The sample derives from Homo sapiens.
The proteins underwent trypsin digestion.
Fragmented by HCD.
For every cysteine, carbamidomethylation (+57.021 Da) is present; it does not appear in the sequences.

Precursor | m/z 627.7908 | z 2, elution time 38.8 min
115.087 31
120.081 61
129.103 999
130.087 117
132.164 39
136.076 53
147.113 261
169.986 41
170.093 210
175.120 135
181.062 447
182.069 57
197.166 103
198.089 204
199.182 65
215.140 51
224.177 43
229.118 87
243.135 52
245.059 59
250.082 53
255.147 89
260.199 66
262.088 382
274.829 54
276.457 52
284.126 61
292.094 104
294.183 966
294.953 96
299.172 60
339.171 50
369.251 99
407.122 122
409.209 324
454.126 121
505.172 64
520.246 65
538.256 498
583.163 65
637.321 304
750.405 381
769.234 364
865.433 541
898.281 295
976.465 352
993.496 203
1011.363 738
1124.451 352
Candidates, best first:
1. NM[Oxidation]QDLVEDFK, probability 0.85
PTMs: oxidation on M2 | Precursor mass error: +5.8 ppm | Matched intensity: 58% | Precursor neutral mass: 1253.567 Da
Fragment matches: 120.08 [immonium F], 129.10 [y1-H2O], 130.09 [y1-NH3], 147.11 [y1], 198.09 [b2-CH4SO], 229.12 [int. DL], 245.06 [b2-NH3], 262.09 [b2], 294.18 [y2], 409.21 [y3], 505.17 [b4], 520.25 [y4-H2O], 538.26 [y4], 637.32 [y5], 750.41 [y6], 865.43 [y7], 976.47 [y8-NH3], 993.50 [y8]